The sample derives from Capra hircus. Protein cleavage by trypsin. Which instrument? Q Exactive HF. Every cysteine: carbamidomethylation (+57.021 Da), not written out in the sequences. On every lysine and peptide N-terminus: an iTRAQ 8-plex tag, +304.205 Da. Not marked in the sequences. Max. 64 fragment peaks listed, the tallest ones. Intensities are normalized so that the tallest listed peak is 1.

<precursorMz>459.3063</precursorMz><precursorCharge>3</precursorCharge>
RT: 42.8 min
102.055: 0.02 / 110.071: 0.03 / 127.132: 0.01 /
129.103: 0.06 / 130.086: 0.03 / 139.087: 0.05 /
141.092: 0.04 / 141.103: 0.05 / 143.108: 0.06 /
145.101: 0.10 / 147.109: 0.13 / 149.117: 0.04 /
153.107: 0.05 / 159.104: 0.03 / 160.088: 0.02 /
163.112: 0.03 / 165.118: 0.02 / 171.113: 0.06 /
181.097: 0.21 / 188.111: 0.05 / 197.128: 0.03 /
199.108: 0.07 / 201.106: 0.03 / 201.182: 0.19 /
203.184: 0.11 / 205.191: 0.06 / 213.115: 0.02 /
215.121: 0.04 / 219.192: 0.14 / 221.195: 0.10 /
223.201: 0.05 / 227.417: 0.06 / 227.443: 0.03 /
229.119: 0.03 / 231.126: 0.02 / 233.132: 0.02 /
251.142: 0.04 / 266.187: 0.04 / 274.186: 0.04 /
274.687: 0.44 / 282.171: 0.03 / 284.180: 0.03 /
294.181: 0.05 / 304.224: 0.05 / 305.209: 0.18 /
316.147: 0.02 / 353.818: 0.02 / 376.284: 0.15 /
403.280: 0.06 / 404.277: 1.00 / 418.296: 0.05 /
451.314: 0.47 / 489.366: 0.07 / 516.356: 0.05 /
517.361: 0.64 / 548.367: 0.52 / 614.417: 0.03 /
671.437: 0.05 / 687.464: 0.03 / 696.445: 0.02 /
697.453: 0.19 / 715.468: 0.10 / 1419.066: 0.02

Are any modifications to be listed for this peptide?
None to report.

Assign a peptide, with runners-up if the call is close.
VLPTIPK
ID confidence: 0.99
Other candidates: none

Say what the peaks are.
y1 +K 451.314
y2 +P 548.367
y2^2+ 274.687
b1 +V 404.277
b2 +L 517.361
b3 +P 614.417
b4 +T 715.468
b4-H2O 697.453
a1 376.284
a2 489.366
a4 687.464
internal-PT-CO 171.113
internal-PT-H2O 181.097
internal-PT 199.108
tag ion 305.209

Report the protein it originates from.
Coatomer subunit beta' (COPB2, A0A452FMD3), residues 609 to 615 (shared; other genes: 2).

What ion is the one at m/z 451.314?
That peak, m/z 451.314, is y1: the last residue (K), charge 1+.

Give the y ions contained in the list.
y1 and y2.